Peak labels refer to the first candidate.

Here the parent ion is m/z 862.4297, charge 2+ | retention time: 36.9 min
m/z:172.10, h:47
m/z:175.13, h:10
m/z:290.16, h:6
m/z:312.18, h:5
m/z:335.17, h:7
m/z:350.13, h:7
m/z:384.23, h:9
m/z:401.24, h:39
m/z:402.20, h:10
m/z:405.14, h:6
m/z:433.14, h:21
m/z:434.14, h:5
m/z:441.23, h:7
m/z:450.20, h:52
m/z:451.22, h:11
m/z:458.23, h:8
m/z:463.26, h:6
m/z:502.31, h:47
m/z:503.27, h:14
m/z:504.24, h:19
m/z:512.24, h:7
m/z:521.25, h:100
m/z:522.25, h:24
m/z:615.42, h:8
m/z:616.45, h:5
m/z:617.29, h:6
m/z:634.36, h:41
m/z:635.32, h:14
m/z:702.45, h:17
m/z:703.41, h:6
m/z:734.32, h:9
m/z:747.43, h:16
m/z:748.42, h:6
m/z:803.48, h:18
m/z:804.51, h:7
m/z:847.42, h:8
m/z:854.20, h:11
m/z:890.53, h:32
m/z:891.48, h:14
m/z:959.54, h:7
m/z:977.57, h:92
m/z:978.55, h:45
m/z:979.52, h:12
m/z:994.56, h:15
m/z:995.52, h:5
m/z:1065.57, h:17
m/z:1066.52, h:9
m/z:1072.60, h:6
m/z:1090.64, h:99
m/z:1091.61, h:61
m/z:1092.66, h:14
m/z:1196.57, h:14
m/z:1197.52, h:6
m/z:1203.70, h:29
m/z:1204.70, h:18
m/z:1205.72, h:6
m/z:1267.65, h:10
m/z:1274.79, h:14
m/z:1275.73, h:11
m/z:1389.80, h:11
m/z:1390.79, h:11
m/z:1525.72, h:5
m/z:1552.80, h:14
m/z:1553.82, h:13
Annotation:
172.10	b1
175.13	y1
335.17	b2
384.23	y3-NH3
401.24	y3
402.20	y3 iso1
433.14	b3-NH3
434.14	b3-NH3 iso1
450.20	b3
451.22	b3 iso1
502.31	y4
504.24	b4-NH3
521.25	b4
522.25	b4 iso1
615.42	y5
617.29	b5-NH3
634.36	b5
635.32	b5 iso1
702.45	y6
703.41	y6 iso1
747.43	b6
748.42	b6 iso1
803.48	y7
804.51	y7 iso1
890.53	y8
891.48	y8 iso1
959.54	y9-H2O
977.57	y9
978.55	y9 iso1
994.56	a9
1072.60	y10-H2O
1090.64	y10
1091.61	y10 iso1
1203.70	y11
1204.70	y11 iso1
1274.79	y12
1275.73	y12 iso1
1389.80	y13
1390.79	y13 iso1
1552.80	y14
1553.82	y14 iso1
Likeliest peptide: (carb)-QYDAIISSTSITPER (prob. 0.90)
Modified residues: carbamylation on the N-terminus
Theoretical neutral mass: 1722.8424 Da
Mass error: +1.4 ppm
Backbone bonds with an ion: 13 of 14
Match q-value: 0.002
Observed mass: 1722.845 Da
Residues whose order the peaks leave open: P13-E14

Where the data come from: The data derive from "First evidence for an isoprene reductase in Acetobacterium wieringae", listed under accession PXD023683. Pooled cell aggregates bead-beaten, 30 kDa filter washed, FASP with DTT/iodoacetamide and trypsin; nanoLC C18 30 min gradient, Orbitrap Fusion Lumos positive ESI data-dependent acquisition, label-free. Conditions of this sample: organism: enrichment culture (Acetobacterium wieringae and Comamonas sp.); material: cells; medium: H2/bicarbonate minimal medium; treatment: no isoprene; time: 10 days. Digestion protease: trypsin. Spectra were acquired by HCD fragmentation; the instrument was Orbitrap Fusion Lumos. Fragment masses are of low resolution, good to about 0.5 m/z.